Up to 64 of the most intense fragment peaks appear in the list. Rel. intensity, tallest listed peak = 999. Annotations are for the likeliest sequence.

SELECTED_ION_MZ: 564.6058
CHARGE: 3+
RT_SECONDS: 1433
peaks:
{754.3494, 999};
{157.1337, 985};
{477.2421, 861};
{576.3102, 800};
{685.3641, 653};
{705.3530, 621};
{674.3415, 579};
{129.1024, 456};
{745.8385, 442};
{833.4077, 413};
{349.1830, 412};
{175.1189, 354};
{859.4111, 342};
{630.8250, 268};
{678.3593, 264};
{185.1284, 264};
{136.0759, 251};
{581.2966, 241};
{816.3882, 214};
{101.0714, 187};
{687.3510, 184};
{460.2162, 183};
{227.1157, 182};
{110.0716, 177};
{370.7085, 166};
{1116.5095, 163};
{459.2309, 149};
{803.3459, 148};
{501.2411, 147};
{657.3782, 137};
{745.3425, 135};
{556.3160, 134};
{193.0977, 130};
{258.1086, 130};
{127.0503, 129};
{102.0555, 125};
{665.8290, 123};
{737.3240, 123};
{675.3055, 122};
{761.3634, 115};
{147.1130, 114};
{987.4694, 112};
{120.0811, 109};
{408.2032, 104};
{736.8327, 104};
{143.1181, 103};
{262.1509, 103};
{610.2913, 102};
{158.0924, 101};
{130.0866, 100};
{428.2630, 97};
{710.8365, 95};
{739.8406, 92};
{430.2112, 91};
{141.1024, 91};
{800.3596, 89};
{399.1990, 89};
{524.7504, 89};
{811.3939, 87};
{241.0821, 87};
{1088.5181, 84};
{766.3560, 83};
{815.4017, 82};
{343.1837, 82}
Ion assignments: -
Rank 1: no peptide assigned
Measured neutral mass: 1690.796 Da

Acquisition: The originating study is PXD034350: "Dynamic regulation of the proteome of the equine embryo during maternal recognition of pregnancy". Sample origin: Equus caballus. The digest was prepared with trypsin. Mass spectrometer: Q Exactive HF. Fragmentation method: HCD.